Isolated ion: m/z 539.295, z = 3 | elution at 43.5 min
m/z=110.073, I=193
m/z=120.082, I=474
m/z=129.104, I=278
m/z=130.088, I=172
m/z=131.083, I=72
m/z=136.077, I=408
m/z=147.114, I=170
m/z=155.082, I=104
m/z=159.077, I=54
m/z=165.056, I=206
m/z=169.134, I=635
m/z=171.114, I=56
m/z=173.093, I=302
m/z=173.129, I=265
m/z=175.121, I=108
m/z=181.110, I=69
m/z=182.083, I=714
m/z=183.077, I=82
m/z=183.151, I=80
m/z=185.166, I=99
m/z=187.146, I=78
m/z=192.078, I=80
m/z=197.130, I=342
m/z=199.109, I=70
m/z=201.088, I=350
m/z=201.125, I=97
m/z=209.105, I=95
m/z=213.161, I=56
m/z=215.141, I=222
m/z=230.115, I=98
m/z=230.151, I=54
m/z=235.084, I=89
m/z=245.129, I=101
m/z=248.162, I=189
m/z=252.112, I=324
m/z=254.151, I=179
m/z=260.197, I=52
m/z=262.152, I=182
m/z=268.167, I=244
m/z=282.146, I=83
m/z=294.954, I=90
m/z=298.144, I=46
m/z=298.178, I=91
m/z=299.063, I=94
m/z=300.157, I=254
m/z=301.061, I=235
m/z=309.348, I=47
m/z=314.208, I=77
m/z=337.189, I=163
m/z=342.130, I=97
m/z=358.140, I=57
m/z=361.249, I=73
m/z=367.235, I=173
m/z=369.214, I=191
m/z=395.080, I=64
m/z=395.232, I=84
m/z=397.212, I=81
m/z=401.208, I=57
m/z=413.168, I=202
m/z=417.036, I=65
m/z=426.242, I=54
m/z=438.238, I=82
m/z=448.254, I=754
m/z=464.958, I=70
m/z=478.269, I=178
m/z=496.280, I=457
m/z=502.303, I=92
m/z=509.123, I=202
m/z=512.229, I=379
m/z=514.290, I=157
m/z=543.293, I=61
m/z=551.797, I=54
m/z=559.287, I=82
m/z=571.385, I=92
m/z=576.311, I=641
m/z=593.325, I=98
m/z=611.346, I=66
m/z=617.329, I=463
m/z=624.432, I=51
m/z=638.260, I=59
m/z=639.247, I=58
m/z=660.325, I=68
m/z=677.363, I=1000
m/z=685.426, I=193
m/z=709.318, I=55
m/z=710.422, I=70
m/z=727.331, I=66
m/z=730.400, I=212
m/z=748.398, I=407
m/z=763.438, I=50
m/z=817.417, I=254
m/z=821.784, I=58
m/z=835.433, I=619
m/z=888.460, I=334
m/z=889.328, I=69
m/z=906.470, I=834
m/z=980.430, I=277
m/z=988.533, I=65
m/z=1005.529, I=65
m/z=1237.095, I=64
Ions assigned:
  175.12 y1+
  262.15 y2+
  181.11 y3++
  448.25 y4+
  576.31 y5+
  677.36 y6+
  748.40 y7+
  835.43 y8+
  906.47 y9+
  1005.53 y10+
  551.80 y11++
  201.09 b2+
  300.16 b3+
  514.29 b5+
  611.35 b6+
  710.42 b7+
  245.13 y2-NH3+
  559.29 y5-NH3+
  660.33 y6-NH3+
  730.40 y7-H2O+
  817.42 y8-H2O+
  888.46 y9-H2O+
  543.29 y11-NH3++
  183.08 b2-H2O+
  282.15 b3-H2O+
  395.23 b4-H2O+
  496.28 b5-H2O+
  593.33 b6-H2O+
  763.44 b8-H2O+
  173.09 a2+
  131.08 internal AS-CO
  159.08 internal AS
  169.13 internal PV-CO
  171.11 internal AV
  185.17 internal VI-CO
  187.15 internal IT-CO
  197.13 internal PV
  199.11 internal TP
  213.16 internal VI
  215.14 internal IT
  230.12 internal TQ
  268.17 internal PVA
  298.18 internal TPV
  314.21 internal VIT
  369.21 internal TPVA
Suggested sequence: EAVITPVASATQSVSR 0.99
Modifications: none
Formula: C68H118N20O25
Explained intensity: 55%
Backbone bonds with an ion: 13 of 15
Organism: Homo sapiens

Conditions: Sample: Homo sapiens. The digestion used trypsin. MS2 fragmentation method: HCD.